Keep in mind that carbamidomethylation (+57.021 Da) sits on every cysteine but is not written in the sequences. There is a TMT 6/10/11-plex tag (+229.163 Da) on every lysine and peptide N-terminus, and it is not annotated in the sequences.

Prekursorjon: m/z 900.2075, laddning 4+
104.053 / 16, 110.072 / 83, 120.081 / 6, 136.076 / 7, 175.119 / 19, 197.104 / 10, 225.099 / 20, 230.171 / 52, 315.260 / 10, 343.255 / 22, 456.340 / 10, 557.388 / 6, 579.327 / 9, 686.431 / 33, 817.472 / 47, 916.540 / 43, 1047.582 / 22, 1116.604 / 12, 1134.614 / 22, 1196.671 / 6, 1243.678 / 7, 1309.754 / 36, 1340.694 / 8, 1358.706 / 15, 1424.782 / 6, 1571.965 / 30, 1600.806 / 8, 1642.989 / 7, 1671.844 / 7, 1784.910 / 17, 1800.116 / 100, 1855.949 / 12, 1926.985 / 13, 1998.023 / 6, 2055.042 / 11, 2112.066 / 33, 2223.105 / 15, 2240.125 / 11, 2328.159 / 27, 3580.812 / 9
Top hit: LLTEMVMSHSQGGAAAGSSEDLMKELYQR (99%)
Modifications: only the fixed ones; Chemical formula: C147[13C]8H255N39[15N]2O50S3; Calculated mass: 3596.8043 Da; Matched intensity: 78%
Fragment matches:
104.053  imm(M)
110.072  imm(H)
136.076  imm(Y)
175.119  y1
197.104  int(SH-CO)
225.099  int(SH)
230.171  tag ion
315.260  a1
343.255  b1
456.340  b2
557.388  b3
579.327  y4
686.431  b4
817.472  b5
916.540  b6
1047.582  b7
1116.604  b8-H2O
1134.614  b8
1196.671  y7
1309.754  y8
1340.694  b10-H2O
1358.706  b10
1424.782  y9
1600.806  b13
1671.844  b14
1784.910  y13
1855.949  y14
1926.985  y15
1998.023  y16
2055.042  y17
2112.066  y18
2223.105  y19-NH3
2240.125  y19

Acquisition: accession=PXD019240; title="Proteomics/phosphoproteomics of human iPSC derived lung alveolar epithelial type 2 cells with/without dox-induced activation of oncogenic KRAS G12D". Sample species: Homo sapiens. The sample: strain: iPSC line with NKX2-1 GFP and SFTPC tdTomato reporters; material: iPSC-derived alveolar epithelial type 2 cells; genotype: doxycycline-inducible KRAS G12D in AAVS1; extract: whole proteome; tmt mix: doxycycline vs vehicle. Protease: trypsin. Measurements were performed with Q Exactive HF-X as the instrument. Fragment m/z values are singly charged equivalents where a charge could be assigned, and as recorded otherwise.